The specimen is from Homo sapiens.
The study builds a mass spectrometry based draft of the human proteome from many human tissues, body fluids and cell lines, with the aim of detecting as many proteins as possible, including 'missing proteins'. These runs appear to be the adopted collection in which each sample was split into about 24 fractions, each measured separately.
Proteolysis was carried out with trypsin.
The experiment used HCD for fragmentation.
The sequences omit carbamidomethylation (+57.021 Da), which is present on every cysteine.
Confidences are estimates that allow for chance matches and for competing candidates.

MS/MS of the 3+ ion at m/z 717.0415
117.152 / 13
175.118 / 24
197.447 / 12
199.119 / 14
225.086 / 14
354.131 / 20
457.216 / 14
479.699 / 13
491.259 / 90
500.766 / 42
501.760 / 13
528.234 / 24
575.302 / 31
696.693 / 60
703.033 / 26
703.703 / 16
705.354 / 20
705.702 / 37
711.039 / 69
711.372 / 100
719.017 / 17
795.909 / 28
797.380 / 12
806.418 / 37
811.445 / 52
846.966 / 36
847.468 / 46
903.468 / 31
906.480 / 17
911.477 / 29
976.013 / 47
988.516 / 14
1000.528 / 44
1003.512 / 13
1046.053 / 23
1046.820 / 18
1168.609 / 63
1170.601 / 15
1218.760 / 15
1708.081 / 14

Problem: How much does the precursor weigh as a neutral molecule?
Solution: Multiplying (m/z − 1.00728) by 3 gives a neutral mass of 2148.103 Da.

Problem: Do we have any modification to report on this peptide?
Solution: Yes. Modification(s): acetylation on the N-terminus.

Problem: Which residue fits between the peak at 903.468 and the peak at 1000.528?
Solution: The observed gap, 97.060, agrees with the residue mass of proline (P), 97.053.

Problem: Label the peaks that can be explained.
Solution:
175.118 → y1+
199.119 → b1+
491.259 → b8++
500.766 → y10++
528.234 → b4+
575.302 → b10++
711.039 → precursor-H2O+++
711.372 → precursor-NH3+++
806.418 → y8+
811.445 → y16++
846.966 → y17++
847.468 → y17++ isotope
903.468 → y9+
906.480 → b18++
911.477 → y18++
976.013 → y19++
1000.528 → y10+
1168.609 → y12+

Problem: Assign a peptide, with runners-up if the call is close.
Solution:
- [Acetyl]-REEAPSLRPAPPPISGGGYR: 99%

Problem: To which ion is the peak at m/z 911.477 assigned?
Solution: The ion at m/z 911.477 is y18++, corresponding to the last 18 residues (EAPSLRPAPPPISGGGYR), charge 2+.

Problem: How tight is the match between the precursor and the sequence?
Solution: The expected m/z is 717.0431, making the error -2.3 ppm.

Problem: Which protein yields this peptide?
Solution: Fibrinogen beta chain (FGB, P02675), residues 53 to 72.